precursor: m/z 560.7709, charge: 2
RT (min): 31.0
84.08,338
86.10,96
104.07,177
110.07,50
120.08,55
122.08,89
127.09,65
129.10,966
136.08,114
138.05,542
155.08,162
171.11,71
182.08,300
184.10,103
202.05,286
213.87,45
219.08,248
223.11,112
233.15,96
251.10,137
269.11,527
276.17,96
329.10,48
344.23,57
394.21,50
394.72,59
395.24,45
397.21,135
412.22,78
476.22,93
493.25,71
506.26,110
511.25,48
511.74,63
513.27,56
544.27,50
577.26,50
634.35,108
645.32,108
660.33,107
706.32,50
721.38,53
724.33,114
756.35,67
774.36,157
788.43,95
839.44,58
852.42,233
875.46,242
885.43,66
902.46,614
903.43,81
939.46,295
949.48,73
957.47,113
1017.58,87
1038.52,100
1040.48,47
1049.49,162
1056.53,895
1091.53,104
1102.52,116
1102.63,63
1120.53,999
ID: AM(+15.99)KETFKSY (confidence 0.99)
Molecular formula: C50H77N11O16S
Mass error: +0.2 ppm
Cleavages seen: 8 of 8
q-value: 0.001
From protein: Glutamine and serine-rich protein 1 (QSER1, Q2KHR3)
Protein positions: 1544-1552
Protein's organism: Homo sapiens
Neutral mass: 1119.527 Da
Order taken from the database: none
Ions assigned: K-NH3 immonium 84.08, F immonium 120.08, Y immonium 136.08, b2-CH4SO 155.08, y1 182.08, b2 219.08, y2-H2O 251.10, y2 269.11, y3 397.21, b4-CH4SO 412.22, b4 476.22, int. KETF 506.26, b5-CH4SO 513.27, y4 544.27, b5 577.26, y5 645.32, b6-CH4SO 660.33, b6-H2O 706.32, b6 724.33, y6-H2O 756.35, y6 774.36, b7-CH4SO 788.43, b7 852.42, b8-CH4SO 875.46, y7-NH3 885.43, y7 902.46, b8 939.46, y8 1049.49, prec 1120.53

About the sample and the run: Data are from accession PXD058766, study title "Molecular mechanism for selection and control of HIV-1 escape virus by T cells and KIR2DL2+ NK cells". Species in the dataset: Homo sapiens and Human immunodeficiency virus 1. Experimental condition: strain: CD4.221-C*12:02; material: B lymphoblastoid cells; treatment: HIV-1 NL4-3 infection; genotype: virus wild type; time: 3 days post infection; extract: HLA class I peptides (W6/32 immunoprecipitation); fraction: even fraction pool. Data were acquired on peptides that had not been treated with a protease. Source instrument: Q Exactive HF.